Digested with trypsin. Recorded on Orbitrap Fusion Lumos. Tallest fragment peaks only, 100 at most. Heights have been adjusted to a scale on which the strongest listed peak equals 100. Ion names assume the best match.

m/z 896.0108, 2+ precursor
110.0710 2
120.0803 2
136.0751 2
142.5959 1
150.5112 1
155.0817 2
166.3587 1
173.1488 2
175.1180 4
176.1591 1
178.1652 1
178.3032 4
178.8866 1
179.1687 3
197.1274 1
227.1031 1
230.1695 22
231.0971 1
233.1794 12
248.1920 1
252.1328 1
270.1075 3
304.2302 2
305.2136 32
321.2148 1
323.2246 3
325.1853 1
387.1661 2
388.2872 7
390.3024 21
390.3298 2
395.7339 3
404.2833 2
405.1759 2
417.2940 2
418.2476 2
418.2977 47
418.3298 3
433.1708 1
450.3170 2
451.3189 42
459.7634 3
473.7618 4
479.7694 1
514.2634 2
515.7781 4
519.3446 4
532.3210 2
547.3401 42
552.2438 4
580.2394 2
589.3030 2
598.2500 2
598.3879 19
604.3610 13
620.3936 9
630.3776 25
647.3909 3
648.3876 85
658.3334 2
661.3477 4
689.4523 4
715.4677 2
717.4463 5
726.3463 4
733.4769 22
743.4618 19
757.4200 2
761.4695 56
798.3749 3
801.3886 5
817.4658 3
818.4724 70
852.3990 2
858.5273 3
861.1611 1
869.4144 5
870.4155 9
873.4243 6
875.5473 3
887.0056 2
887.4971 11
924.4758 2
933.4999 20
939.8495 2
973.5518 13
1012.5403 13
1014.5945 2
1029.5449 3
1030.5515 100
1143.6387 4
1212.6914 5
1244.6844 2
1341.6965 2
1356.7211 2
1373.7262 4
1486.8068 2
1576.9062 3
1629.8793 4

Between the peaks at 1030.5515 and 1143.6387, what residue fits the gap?
Subtraction gives 113.0872, which matches the residue mass of leucine or isoleucine (L/I) (113.0841).

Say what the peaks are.
* 1030.5515 = y6
* 648.3876 = b3
* 818.4724 = y4
* 761.4695 = b4
* 418.2977 = b1
* 547.3401 = b2
* 451.3189 = y1
* 305.2136 = whole tag
* 630.3776 = b3-18
* 733.4769 = a4
* 390.3024 = a1
* 933.4999 = y5
* 598.3879 = y2
* 743.4618 = b4-18
* 973.5518 = b6
* 887.4971 = precursor-17^2
* 620.3936 = a3
* 519.3446 = a2
* 515.7781 = y6^2
* 1143.6387 = y7
* 1373.7262 = y9
* 270.1075 = internal PN[Deamidated]G
* 858.5273 = b5
* 120.0803 = Imm-F
* 580.2394 = internal PN[Deamidated]GYF
* 1244.6844 = y8
* 887.0056 = precursor-18^2
* 136.0751 = Imm-Y
* 433.1708 = internal PN[Deamidated]GY
* 231.0971 = internal ET

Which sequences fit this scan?
[TMTpro]-IETIPN[Deamidated]GYFK[TMTpro] (confidence 99%)

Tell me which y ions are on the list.
y1, y2, y4, y5, y6, y7, y8 and y9.

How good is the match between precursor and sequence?
The error is -2.3 ppm, given a calculated m/z of 896.0128.

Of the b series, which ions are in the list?
b1, b2, b3, b4, b5 and b6.

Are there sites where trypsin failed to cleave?
No, none.